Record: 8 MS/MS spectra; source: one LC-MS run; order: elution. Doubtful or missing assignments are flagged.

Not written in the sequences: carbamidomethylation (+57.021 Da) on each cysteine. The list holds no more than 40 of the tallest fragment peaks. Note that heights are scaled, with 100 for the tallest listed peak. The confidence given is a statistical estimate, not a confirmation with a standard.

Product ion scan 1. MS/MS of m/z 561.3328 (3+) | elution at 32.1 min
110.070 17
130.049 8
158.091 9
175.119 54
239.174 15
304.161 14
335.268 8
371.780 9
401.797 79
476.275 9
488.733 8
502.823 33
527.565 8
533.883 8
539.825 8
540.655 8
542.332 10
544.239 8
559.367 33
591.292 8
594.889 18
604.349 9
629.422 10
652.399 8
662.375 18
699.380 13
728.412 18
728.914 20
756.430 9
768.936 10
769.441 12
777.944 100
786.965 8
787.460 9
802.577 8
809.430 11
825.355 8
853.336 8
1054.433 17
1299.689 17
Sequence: [Dimethyl]-VVK[Dimethyl]STSYTK[Dimethyl]IASASR
Assignment confidence: 0.40
Observed mass: 1680.977 Da
Labelled peaks: y1 (175.119), y12 (1299.689), y13^2+ (728.412), y14^2+ (777.944), b9^2+ (539.825), y1-NH3 (158.091), y14-H2O^2+ (768.936), y13^2+ isotope (728.914), y14-H2O^2+ isotope (769.441)

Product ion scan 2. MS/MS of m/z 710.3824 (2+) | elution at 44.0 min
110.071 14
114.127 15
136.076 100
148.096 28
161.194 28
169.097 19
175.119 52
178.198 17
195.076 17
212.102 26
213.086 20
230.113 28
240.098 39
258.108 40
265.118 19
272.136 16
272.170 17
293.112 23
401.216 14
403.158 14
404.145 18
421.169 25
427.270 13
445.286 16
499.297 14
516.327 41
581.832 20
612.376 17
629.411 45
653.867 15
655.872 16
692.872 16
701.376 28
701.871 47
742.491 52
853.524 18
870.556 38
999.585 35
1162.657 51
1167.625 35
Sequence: QEYEQLIAK[Dimethyl]NR
Assignment confidence: 0.90
Modified residues: dimethylation on K9
Protein: Keratin, type I cytoskeletal 9 (KRT9, P35527)
Protein positions: 328-338
Observed mass: 1418.750 Da
Labelled peaks: y1 (175.119), y3 (445.286), y4 (516.327), y5 (629.411), y6 (742.491), y7 (870.556), y8 (999.585), y9 (1162.657), y9^2+ (581.832), b2 (258.108), b3 (421.169), y2-NH3 (272.136), y4-NH3 (499.297), y5-NH3 (612.376), y7-NH3 (853.524), y7-NH3^2+ (427.270), b2-H2O (240.098), b3-H2O (403.158), b3-NH3 (404.145), a2 (230.113), parent-H2O^2+ (701.376), parent-NH3^2+ (701.871), int. EY-CO (265.118), int. EY (293.112), imm. Y (136.076)

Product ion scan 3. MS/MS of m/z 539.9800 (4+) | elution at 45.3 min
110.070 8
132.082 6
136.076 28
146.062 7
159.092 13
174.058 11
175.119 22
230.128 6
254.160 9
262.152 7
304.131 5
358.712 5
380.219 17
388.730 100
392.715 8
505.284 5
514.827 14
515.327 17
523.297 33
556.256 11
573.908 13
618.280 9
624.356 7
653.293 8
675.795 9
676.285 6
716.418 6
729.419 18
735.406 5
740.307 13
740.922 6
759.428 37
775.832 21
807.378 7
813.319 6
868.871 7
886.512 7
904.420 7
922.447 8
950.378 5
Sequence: EGYAWAEDK[Dimethyl]EHCEEYGR
Assignment confidence: 0.85
Modified residues: dimethylation on K9
Protein: RNA-splicing ligase RtcB homolog (Rtcb, Q99LF4)
Protein positions: 182-198
Observed mass: 2155.891 Da
Labelled peaks: y1 (175.119), y5 (653.293), y6 (813.319), y7 (950.378), y9^2+ (618.280), y10^2+ (675.795), y11^2+ (740.307), y12^2+ (775.832), y13^2+ (868.871), imm. H (110.070), imm. Y (136.076), imm. W (159.092)

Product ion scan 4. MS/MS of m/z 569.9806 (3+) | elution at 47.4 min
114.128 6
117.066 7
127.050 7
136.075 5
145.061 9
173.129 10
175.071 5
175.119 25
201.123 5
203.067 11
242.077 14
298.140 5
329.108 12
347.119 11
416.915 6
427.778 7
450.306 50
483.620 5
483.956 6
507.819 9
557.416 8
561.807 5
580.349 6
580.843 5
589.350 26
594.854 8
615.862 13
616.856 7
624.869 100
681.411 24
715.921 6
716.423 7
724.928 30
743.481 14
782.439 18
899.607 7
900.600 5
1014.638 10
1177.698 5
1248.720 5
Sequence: GSDSIAYDK[Dimethyl]GEK[Dimethyl]LLR
Assignment confidence: 0.90
Modified residues: dimethylation on K9 and dimethylation on K12
Protein: Alpha-adducin (Add1, Q9QYC0)
Protein positions: 132-146
Observed mass: 1706.920 Da
Labelled peaks: y1 (175.119), y4 (557.416), y6 (743.481), y7 (899.607), y7^2+ (450.306), y8 (1014.638), y8^2+ (507.819), y9 (1177.698), y9^2+ (589.350), y10 (1248.720), y10^2+ (624.869), y11^2+ (681.411), y12^2+ (724.928), y12^3+ (483.620), y13^2+ (782.439), b2 (145.061), b4 (347.119), y9-H2O^2+ (580.349), y9-NH3^2+ (580.843), y10-H2O^2+ (615.862), y12-H2O^2+ (715.921), b2-H2O (127.050), b3-H2O (242.077), b4-H2O (329.108), a2 (117.066), int. SI-CO (173.129), int. SD-CO (175.071), int. SI (201.123), int. SD (203.067), imm. Y (136.075), y12^3+ isotope (483.956), y12-H2O^2+ isotope (716.423)

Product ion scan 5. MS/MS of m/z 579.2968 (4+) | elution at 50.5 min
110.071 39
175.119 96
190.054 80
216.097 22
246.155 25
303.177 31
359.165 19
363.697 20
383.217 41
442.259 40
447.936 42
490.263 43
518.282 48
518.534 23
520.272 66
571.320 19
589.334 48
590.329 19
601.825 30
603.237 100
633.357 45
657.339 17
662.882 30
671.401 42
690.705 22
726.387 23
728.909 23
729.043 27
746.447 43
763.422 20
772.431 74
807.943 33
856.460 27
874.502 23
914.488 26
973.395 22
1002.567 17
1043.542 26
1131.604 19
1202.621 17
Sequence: LNEQLTQKSSIDTEHVVSER isolated at M+1
Assignment confidence: 0.65
Alternative assignments: LN[Deamidated]EQLTQKSSIDTEHVVSER, 0.10
Deamidation and a 13C precursor both add about 1 Da.
Observed mass: 2313.158 Da (M+1 peak)
Labelled peaks (first sequence): y1 (175.119), y4 (490.263), y5 (589.334), y6 (726.387), y6^2+ (363.697), y18^2+ (1043.542), y5-H2O (571.320), imm. H (110.071)

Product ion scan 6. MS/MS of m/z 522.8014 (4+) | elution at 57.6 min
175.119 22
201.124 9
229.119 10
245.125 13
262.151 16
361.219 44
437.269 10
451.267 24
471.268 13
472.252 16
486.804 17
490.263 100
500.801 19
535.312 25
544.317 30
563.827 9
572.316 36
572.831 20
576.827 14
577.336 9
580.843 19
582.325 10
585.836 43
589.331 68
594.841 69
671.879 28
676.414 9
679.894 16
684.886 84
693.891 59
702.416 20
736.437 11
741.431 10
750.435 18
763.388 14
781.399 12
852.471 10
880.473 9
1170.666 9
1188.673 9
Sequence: YTRK[Dimethyl]VPQVSTPTLVEVSR
Assignment confidence: 0.85
Modified residues: dimethylation on K4
Protein: Albumin (ALB, P02769)
Protein positions: 434-451
Observed mass: 2087.176 Da
Labelled peaks: y1 (175.119), y2 (262.151), y3 (361.219), y4 (490.263), y5 (589.331), y6 (702.416), b5 (676.414), b7^2+ (451.267), b8^2+ (500.801), b9^2+ (544.317), b10 (1188.673), b10^2+ (594.841), b12^2+ (693.891), b13^2+ (750.435), y2-NH3 (245.125), y4-H2O (472.252), b9-H2O^2+ (535.312), b10-H2O (1170.666), b10-H2O^2+ (585.836), b12-H2O^2+ (684.886), b13-H2O^2+ (741.431), int. VE-CO (201.124), int. VE (229.119)

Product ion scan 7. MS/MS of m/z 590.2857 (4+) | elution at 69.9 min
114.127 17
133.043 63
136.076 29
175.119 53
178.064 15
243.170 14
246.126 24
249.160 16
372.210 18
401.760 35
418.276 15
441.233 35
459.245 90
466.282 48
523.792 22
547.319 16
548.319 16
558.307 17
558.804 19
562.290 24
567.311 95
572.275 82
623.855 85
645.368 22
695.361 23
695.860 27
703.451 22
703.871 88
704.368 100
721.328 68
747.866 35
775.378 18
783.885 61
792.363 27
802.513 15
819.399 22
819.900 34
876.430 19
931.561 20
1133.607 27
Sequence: [Dimethyl]-TLESMMACCLSDEVK[Dimethyl]ESK[Dimethyl]R
Assignment confidence: 0.90
Modified residues: dimethylation on the N-terminus, dimethylation on K15 and dimethylation on K18
Protein: Guanine nucleotide-binding protein subunit alpha-11 (Gna11, P21278)
Protein positions: 2-20
Observed mass: 2357.114 Da
Labelled peaks: y1 (175.119), y3 (418.276), y4 (547.319), y5 (703.451), y6 (802.513), y6^2+ (401.760), y7 (931.561), y7^2+ (466.282), y8^2+ (523.792), y9 (1133.607), y9^2+ (567.311), y10^2+ (623.855), y11^2+ (703.871), y12^2+ (783.885), y13^2+ (819.399), b2 (243.170), b3 (372.210), b4 (459.245), b6 (721.328), b7 (792.363), y9-H2O^2+ (558.307), y9-NH3^2+ (558.804), y11-NH3^2+ (695.361), y12-NH3^2+ (775.378), b4-H2O (441.233), b5-H2O (572.275), imm. C(cam) (133.043), y11-NH3^2+ isotope (695.860), y11^2+ isotope (704.368), y13^2+ isotope (819.900)

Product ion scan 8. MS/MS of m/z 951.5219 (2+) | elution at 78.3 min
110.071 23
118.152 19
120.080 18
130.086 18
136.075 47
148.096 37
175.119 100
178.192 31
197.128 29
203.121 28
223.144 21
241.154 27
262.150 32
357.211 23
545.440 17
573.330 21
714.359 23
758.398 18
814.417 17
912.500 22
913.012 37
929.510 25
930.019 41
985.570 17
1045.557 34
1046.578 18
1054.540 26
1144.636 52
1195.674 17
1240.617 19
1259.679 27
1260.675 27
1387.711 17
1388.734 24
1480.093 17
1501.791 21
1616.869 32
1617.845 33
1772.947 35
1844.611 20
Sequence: [Dimethyl]-TK[Dimethyl]DIEDVFYK[Dimethyl]YGAIR
Assignment confidence: 0.40
Observed mass: 1901.029 Da
Labelled peaks: y1 (175.119), y9 (1144.636), y10 (1259.679), y11 (1388.734), y12 (1501.791), y14 (1772.947), b1 (130.086), b6 (758.398), imm. F (120.080), imm. Y (136.075), y10 isotope (1260.675)

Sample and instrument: The sample originates from Mus musculus. The study asks which neuronal proteins are proteolytically processed during glutamate-induced excitotoxicity, using N-terminomics (TAILS) on cultured mouse cortical neurons. Untreated neurons and neurons treated with 100 µM glutamate, with or without 20 µM calpeptin, for 30 or 240 min were differentially dimethyl-labelled and combined 1:1, in three biological replicates. These runs appear to be fractions of a calpeptin plus glutamate, 240 min, replicate 3 mix. RIPA lysates, acetone precipitation, reduction/alkylation, light/heavy formaldehyde dimethylation, 1:1 mixing, trypsin digestion, polyglycerol-aldehyde negative selection of N-terminal peptides (TAILS), SDB-RPS desalting, fractionation, LC-MS/MS on LTQ-Orbitrap. Recorded for this sample: strain: C57BL/6; material: primary cortical neurons (embryonic, 7 days in vitro); medium: neurobasal medium with B27; extract: N-terminal peptide enrichment (TAILS); fraction: fraction 2. Cleavage enzyme: trypsin. Instrument: LTQ Orbitrap; fragmentation: HCD.